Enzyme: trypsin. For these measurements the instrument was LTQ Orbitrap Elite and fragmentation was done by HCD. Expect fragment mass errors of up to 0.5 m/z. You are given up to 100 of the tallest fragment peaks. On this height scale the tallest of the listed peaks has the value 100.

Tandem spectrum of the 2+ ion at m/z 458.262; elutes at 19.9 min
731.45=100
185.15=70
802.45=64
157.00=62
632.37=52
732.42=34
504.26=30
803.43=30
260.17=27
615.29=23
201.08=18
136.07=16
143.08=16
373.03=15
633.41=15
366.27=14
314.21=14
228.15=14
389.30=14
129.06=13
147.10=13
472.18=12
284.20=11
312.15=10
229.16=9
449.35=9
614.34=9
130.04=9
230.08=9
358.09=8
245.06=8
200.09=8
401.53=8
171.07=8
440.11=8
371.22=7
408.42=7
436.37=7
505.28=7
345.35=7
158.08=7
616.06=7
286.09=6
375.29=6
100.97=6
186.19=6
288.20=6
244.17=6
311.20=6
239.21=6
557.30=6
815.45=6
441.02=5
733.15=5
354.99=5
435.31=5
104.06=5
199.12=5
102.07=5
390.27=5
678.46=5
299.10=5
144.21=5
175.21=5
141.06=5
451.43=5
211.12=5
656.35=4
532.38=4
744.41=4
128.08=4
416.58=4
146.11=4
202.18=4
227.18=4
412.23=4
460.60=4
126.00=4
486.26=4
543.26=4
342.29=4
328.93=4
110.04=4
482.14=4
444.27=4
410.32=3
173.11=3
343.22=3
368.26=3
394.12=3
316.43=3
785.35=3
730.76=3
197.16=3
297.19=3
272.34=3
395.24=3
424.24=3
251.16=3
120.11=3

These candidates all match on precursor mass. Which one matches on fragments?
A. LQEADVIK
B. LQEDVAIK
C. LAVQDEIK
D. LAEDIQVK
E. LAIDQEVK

Candidate C: LAVQDEIK. b and y ions with a match: 7 for A, 7 for B, 14 for C, 8 for D and 7 for E.

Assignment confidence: very strong, 99%
Labelled peaks:
147.10,y1
260.17,y2
389.30,y3
504.26,y4
632.37,y5
731.45,y6
366.27,y6++
802.45,y7
185.15,b2
284.20,b3
412.23,b4
656.35,b6
129.06,y1-H2O
371.22,y3-H2O
486.26,y4-H2O
614.34,y5-H2O
615.29,y5-NH3
449.35,precursor-H2O++
390.27,y3 isotope
505.28,y4 isotope
633.41,y5 isotope
732.42,y6 isotope
803.43,y7 isotope